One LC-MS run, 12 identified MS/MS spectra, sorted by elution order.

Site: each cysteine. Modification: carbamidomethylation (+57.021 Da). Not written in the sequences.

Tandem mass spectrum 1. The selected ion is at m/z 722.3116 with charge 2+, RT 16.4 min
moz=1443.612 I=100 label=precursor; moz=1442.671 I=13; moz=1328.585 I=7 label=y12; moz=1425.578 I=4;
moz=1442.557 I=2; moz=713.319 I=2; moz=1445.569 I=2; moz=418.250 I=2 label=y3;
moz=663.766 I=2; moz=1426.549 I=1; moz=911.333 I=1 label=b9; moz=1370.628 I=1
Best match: DGASQYSSDDRSR
Match probability: 90%
Mods: none
Precursor mass error: +4.5 ppm
Observed mass: 1442.609 Da
Order not fixed by the main ion series: G2-D9, R11-R13

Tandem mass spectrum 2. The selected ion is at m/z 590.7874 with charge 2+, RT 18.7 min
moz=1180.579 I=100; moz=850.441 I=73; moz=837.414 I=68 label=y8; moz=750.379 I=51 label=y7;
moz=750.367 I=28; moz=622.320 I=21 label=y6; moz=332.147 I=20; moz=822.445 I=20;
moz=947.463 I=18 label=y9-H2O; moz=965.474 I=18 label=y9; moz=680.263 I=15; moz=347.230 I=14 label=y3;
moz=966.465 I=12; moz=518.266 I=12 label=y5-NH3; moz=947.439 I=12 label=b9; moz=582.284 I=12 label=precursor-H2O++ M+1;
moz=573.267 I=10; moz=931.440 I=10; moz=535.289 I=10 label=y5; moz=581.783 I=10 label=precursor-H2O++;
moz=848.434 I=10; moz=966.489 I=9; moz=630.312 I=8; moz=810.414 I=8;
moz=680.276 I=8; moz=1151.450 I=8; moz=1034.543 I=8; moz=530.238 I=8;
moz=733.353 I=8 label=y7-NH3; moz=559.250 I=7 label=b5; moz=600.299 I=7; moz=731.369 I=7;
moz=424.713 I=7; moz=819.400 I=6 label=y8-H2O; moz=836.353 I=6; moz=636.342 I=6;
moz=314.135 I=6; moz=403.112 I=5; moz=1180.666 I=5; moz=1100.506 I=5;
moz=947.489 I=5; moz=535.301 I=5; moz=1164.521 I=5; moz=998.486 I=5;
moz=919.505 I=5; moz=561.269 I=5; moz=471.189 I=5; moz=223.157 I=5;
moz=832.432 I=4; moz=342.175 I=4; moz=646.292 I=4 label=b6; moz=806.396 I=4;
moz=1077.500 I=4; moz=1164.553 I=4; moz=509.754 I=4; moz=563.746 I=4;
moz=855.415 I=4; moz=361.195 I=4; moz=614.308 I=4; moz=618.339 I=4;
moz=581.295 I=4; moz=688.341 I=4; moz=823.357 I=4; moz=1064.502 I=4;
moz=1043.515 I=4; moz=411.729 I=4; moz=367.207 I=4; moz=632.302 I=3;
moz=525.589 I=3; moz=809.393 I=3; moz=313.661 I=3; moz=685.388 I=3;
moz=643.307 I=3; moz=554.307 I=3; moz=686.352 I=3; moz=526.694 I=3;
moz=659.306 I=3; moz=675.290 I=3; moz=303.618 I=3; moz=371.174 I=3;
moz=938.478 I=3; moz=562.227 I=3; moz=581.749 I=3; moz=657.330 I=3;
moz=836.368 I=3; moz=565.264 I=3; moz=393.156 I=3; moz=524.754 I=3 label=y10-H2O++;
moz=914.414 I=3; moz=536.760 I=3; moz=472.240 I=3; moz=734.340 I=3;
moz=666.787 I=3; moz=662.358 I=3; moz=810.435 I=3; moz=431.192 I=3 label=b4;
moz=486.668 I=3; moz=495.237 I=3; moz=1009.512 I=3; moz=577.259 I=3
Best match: NTQSQSGMISK
Match probability: 99%
Mods: none
Precursor mass error: +4.1 ppm
Observed mass: 1179.560 Da
Order not fixed by the main ion series: N1-T2, G7-M8, S10-K11

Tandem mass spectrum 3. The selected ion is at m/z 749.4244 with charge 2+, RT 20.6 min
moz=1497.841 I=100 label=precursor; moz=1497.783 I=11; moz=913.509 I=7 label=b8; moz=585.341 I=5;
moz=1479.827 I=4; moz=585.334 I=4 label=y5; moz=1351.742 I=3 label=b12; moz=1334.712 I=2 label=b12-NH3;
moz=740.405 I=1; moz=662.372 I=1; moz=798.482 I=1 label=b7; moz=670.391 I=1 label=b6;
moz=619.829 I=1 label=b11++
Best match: IRVTAEKDPNNLK
Match probability: 90%
Mods: none
Precursor mass error: +2.1 ppm
Observed mass: 1496.834 Da
Order not fixed by the main ion series: I1-E6, P9-N11

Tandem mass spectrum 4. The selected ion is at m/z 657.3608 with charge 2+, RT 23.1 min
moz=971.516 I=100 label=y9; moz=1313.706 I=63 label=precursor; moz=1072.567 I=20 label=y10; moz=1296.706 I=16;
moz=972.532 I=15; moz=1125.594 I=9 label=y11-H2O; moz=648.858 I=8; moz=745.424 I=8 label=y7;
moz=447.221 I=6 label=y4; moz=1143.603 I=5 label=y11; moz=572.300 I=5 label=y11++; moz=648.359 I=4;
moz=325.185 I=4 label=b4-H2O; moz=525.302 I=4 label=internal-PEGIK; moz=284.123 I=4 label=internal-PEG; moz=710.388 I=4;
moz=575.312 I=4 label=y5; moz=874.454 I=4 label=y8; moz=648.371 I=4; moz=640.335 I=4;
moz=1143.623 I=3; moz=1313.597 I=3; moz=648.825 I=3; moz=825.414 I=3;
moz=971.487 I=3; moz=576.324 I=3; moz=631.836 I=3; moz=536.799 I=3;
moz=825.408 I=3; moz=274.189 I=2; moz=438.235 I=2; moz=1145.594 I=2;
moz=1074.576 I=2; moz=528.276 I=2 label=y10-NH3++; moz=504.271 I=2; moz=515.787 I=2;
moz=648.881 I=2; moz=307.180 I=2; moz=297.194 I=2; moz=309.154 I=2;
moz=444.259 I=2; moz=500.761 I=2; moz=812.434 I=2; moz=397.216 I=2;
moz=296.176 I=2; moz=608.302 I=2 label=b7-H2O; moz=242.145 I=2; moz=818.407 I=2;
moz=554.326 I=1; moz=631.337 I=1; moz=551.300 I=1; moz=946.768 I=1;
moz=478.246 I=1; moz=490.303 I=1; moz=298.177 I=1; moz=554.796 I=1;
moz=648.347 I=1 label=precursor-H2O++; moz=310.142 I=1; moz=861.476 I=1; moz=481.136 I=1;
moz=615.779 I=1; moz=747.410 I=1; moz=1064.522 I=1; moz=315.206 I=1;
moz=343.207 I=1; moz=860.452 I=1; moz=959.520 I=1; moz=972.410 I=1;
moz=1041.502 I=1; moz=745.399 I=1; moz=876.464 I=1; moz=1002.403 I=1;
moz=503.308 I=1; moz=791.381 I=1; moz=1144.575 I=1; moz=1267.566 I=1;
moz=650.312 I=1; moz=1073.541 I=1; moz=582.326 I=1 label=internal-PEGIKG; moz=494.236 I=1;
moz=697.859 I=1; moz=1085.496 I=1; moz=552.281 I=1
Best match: GIATPEGIKGQDK
Match probability: 99%
Mods: none
Precursor mass error: +6.4 ppm
Observed mass: 1312.707 Da
Order not fixed by the main ion series: G1-I2, G7-I8, G10-K13

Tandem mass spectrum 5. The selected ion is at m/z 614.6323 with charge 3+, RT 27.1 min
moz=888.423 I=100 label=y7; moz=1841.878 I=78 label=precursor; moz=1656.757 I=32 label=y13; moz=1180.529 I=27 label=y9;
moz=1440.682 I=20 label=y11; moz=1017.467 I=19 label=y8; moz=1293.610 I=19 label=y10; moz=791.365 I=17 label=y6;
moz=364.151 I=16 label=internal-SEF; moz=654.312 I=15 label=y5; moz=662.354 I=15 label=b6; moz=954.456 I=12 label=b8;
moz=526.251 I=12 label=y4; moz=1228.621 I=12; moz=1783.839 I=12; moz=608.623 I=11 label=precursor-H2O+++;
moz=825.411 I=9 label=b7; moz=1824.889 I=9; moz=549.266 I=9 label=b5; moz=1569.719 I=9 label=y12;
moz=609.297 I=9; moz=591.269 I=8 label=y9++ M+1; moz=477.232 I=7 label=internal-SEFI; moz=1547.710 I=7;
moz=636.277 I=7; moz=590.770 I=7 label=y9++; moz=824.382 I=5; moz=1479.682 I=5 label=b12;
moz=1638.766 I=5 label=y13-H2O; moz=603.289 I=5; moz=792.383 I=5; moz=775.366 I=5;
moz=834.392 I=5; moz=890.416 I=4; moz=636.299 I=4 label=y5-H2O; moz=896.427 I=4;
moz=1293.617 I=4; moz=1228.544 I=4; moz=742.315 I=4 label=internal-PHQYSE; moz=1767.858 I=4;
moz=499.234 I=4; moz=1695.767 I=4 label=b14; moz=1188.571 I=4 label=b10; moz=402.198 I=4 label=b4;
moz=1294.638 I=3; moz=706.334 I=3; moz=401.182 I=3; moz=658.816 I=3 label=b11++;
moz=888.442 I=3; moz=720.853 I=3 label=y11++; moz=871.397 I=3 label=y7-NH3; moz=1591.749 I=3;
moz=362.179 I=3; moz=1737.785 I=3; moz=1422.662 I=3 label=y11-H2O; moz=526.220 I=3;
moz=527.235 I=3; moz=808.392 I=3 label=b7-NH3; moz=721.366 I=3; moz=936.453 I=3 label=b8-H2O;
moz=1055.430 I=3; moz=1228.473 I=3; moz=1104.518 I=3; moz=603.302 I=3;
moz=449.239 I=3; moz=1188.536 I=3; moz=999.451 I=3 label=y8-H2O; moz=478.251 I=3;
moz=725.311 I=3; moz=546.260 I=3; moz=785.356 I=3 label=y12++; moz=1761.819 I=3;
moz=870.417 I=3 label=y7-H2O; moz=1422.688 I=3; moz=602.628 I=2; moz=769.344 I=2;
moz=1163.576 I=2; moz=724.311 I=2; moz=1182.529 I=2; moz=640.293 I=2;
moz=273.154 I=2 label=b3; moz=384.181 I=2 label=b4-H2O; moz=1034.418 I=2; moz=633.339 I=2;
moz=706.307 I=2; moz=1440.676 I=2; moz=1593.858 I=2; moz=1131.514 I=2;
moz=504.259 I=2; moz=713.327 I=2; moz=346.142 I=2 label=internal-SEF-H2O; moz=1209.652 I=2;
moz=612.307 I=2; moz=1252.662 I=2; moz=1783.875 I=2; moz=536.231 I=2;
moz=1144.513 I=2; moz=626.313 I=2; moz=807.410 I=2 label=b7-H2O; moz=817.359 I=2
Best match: GKSEFIYEPHQYSEK
Match probability: 99%
Mods: none
Precursor mass error: +6.4 ppm
Observed mass: 1840.875 Da
Order not fixed by the main ion series: G1-K2, S13-E14

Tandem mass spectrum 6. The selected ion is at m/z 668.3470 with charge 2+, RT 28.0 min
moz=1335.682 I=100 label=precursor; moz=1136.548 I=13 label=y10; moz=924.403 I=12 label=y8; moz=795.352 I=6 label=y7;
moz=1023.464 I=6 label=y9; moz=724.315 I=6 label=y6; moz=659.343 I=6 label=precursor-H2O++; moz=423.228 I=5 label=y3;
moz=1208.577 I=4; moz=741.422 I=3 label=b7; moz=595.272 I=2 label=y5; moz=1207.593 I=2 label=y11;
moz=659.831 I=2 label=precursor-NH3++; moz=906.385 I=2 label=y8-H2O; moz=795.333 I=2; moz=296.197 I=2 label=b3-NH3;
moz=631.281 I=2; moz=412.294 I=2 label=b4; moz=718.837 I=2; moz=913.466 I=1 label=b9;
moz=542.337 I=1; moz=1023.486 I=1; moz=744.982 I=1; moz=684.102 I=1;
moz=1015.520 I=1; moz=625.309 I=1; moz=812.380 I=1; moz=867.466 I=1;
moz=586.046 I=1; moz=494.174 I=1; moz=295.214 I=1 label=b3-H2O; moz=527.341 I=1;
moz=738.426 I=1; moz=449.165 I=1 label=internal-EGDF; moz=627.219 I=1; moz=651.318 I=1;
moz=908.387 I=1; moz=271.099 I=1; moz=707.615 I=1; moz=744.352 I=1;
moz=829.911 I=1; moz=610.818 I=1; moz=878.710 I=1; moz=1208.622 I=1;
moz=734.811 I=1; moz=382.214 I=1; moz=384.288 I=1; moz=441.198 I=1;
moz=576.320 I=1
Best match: KALVEAEGDFEK
Match probability: 99%
Mods: none
Precursor mass error: +5.7 ppm
Observed mass: 1334.679 Da
Order not fixed by the main ion series: G8-D9, F10-K12

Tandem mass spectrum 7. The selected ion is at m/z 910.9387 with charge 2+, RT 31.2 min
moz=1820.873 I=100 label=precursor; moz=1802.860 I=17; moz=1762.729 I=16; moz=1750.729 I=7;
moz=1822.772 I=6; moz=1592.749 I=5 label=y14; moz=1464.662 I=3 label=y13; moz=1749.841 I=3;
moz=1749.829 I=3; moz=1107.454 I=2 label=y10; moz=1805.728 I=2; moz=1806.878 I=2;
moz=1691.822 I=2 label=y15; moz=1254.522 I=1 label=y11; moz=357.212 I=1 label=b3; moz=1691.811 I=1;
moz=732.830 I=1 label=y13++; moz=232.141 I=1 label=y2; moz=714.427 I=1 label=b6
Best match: EVKPIFSENSEDVDGR
Match probability: 90%
Mods: none
Precursor mass error: +2.2 ppm
Observed mass: 1819.863 Da
Order not fixed by the main ion series: P4-I5, S7-D14, G15-R16

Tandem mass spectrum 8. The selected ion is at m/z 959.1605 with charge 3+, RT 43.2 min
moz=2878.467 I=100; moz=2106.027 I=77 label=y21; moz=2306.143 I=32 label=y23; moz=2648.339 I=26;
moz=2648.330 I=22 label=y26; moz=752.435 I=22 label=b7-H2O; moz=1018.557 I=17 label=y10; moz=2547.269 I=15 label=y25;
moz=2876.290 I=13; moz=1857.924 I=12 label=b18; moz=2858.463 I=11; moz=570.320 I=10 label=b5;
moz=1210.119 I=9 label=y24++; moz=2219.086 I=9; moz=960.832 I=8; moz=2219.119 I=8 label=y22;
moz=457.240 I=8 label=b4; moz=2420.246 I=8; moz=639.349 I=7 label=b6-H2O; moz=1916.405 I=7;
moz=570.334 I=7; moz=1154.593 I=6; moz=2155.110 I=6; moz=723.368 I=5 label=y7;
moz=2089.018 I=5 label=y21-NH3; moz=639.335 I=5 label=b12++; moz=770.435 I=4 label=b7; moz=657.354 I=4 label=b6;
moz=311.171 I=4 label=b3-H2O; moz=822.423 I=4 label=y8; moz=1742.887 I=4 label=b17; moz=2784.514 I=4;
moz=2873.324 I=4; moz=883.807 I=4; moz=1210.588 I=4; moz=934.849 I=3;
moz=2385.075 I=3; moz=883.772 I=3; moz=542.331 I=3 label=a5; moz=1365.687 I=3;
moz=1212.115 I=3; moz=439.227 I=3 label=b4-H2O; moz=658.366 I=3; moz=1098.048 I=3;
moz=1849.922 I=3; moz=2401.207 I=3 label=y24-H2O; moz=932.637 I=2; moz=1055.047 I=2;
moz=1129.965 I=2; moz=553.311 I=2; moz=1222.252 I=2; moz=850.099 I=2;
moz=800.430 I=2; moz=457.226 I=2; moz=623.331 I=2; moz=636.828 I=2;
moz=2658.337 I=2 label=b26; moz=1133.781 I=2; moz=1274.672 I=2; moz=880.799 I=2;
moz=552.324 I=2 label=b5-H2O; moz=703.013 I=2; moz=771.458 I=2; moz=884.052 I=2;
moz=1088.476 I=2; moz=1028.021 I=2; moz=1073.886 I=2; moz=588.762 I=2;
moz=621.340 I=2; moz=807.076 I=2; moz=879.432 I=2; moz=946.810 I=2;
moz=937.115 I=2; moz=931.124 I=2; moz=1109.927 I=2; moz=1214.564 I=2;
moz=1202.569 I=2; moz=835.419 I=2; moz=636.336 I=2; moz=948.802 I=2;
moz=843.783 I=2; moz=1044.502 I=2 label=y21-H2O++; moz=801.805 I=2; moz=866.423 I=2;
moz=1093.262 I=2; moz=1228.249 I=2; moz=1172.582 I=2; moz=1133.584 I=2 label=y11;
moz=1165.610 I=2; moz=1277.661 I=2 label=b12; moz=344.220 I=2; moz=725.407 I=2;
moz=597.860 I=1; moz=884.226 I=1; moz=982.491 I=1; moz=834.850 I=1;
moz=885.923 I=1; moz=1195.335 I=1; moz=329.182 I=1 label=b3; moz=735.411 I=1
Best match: NITQISIPGTHDSGALHDPVVGPSYTAK
Match probability: 90%
Mods: none
Precursor mass error: +2.9 ppm
Observed mass: 2874.460 Da
Order not fixed by the main ion series: N1-I2, P8-D12, S13-H17, P19-V20, G22-T26, A27-K28

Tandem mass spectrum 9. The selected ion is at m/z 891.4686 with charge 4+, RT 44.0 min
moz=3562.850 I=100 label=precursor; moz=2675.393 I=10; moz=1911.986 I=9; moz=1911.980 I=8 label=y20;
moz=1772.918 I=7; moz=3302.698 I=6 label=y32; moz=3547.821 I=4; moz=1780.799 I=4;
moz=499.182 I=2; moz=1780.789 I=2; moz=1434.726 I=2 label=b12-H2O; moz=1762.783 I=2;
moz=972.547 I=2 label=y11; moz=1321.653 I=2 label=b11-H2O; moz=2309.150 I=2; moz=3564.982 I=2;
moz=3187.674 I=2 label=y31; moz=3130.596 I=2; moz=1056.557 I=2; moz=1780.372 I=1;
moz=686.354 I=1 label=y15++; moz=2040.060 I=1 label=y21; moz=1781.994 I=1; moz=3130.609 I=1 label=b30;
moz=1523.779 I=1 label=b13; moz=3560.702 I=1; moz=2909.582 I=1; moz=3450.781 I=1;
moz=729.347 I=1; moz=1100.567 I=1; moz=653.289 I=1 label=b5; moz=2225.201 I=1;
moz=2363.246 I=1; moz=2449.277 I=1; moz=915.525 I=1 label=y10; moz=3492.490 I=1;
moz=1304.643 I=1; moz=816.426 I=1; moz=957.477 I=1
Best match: LFDNYKDIQTTIAKPAEDKDGINGGGAAILNATK
Match probability: 90%
Mods: none
Precursor mass error: +3.9 ppm
Observed mass: 3561.845 Da
Order not fixed by the main ion series: L1-F2, N4-Y5, K6-A13, P15-K19, D20-N23, G25-L30, N31-K34

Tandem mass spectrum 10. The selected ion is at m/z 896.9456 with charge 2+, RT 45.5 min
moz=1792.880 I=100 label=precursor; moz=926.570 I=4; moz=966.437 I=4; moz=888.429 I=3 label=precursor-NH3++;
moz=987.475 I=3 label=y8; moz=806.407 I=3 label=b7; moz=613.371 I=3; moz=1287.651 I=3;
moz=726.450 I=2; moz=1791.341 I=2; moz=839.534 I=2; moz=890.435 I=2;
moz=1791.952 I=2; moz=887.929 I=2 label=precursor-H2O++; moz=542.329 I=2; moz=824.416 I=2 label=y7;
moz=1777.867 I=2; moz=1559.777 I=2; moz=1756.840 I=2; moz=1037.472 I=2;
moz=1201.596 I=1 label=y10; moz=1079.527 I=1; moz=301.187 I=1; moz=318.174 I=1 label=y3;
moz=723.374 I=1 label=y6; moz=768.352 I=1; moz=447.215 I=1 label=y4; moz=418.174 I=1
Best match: KDNFSTIYTYLENGK
Match probability: 90%
Mods: none
Precursor mass error: +4.9 ppm
Observed mass: 1791.877 Da
Order not fixed by the main ion series: K1-S5, T6-I7, Y10-L11, N13-K15
Further peaks fit a co-eluting peptide: MTNASDDMSLLAIQGPK (2+), giving 301.187 is y3; 418.174 is b4; 542.329 is y5; 726.450 is y7; 839.534 is y8; 926.570 is y9; 1287.651 is y12; 1559.777 is y15

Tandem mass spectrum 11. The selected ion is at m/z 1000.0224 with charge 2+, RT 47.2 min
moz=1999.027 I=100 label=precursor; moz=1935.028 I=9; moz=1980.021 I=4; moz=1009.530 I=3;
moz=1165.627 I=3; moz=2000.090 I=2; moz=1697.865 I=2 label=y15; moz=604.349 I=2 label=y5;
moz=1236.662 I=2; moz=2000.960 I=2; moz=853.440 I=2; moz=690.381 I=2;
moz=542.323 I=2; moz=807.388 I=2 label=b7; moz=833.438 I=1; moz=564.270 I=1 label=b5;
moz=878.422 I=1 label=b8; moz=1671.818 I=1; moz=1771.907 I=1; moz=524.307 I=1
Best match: TSIFDKDAGIM(+15.99)LSPNFVK
Match probability: 90%
Mods: oxidation on M11
Precursor mass error: +8.5 ppm
Observed mass: 1998.030 Da
Order not fixed by the main ion series: T1-I3, F4-D5, K6-D7, G9-S13, P14-K18
Further peaks fit a co-eluting peptide: LLVSEGYAGVGVYNLSTGAK (2+), giving 542.323 is b5; 690.381 is y7; 853.440 is y8; 1009.530 is y10; 1165.627 is y12; 1236.662 is y13; 1771.907 is y18

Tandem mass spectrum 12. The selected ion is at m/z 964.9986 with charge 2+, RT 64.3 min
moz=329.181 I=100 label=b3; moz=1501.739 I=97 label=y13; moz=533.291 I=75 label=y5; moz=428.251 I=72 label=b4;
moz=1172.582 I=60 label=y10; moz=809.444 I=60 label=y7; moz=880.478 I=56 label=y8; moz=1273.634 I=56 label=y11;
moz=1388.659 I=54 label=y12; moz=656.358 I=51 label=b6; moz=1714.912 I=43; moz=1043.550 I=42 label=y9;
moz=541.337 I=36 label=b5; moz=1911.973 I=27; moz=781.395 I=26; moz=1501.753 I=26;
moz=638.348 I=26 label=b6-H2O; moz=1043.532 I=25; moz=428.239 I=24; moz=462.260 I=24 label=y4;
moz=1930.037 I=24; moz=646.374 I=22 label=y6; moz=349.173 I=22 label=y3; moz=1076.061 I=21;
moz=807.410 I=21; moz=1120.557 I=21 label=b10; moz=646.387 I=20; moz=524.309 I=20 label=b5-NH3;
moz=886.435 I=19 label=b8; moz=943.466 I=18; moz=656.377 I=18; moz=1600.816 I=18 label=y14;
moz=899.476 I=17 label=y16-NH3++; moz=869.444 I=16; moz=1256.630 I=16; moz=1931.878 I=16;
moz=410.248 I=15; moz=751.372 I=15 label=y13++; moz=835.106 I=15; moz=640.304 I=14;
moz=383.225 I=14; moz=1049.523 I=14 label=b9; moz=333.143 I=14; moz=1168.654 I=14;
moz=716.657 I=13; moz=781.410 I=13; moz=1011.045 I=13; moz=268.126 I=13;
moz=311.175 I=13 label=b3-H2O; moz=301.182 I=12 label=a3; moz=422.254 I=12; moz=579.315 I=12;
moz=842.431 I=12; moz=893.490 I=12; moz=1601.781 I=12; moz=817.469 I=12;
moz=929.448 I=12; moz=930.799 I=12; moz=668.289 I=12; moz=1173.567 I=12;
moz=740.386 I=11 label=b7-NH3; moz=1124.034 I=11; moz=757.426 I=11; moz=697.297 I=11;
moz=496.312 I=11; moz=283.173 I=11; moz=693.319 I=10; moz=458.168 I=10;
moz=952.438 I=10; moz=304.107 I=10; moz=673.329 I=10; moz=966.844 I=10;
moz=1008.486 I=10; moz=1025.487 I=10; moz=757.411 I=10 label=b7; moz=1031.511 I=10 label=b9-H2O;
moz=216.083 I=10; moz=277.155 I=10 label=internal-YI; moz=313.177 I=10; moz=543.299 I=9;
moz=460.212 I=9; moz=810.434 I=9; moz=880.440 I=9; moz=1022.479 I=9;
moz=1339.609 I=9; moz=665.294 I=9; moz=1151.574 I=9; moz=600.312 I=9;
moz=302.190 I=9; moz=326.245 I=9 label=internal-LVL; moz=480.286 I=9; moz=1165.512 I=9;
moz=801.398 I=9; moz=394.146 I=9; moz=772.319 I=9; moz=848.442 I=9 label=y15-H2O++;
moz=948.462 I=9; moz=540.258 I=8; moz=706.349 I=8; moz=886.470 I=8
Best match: NTLVLDTEYAYIALSDK
Match probability: 99%
Mods: none
Precursor mass error: +2.5 ppm
Observed mass: 1927.983 Da
Order not fixed by the main ion series: N1-L3, S15-K17

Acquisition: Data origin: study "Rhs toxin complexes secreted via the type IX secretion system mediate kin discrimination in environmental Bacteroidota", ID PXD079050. Source species: Chryseobacterium nematophagum. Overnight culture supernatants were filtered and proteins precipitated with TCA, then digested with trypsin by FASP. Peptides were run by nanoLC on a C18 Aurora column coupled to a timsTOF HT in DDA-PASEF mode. Sample details: material: culture supernatant (secreted proteins); genotype: wild type; time: overnight culture; extract: TCA precipitation. Digestion was done with trypsin. The peptides were measured on timsTOF HT.